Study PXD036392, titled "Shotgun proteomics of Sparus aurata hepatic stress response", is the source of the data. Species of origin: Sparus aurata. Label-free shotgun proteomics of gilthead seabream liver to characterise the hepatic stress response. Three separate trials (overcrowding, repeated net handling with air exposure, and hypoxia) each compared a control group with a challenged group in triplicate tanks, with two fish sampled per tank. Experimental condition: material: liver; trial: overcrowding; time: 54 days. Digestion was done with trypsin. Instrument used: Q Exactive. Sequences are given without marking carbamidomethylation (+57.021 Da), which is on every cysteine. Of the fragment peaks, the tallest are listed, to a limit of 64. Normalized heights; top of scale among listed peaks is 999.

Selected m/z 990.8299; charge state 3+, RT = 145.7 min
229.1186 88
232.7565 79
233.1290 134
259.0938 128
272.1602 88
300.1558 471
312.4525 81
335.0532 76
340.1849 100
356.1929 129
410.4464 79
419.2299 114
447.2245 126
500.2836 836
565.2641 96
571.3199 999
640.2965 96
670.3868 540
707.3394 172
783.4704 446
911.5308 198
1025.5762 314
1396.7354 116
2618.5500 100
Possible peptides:
#1 AEVFPYPEIGNEEVEEINQLVAPVER, probable
Matched intensity: 88%
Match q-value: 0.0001
Protein: Complex I assembly factor ACAD9, mitochondrial (ACAD9, A0A671WD65)
Protein positions: 62-87
Taxon: Sparus aurata
Observed mass: 2969.468 Da
Residues whose order the peaks leave open: A1-V3, P5-Y6, P7-V14, E15-I17, P23-R26
Fragment matches: {"y(5)+": 571.3199, "y(4)+": 500.2836, "y(6)+": 670.3868, "b(3)+": 300.1558, "y(7)+": 783.4704, "y(9)+": 1025.5762, "y(8)+": 911.5308, "b(6)+": 707.3394, "internal-INQ": 356.1929, "internal-EE": 259.0938, "b(4)+": 447.2245, "y(12)+": 1396.7354, "a(4)+": 419.2299, "internal-PEI": 340.1849, "internal-PEIGNE": 640.2965, "a(3)+": 272.1602, "internal-EV": 229.1186}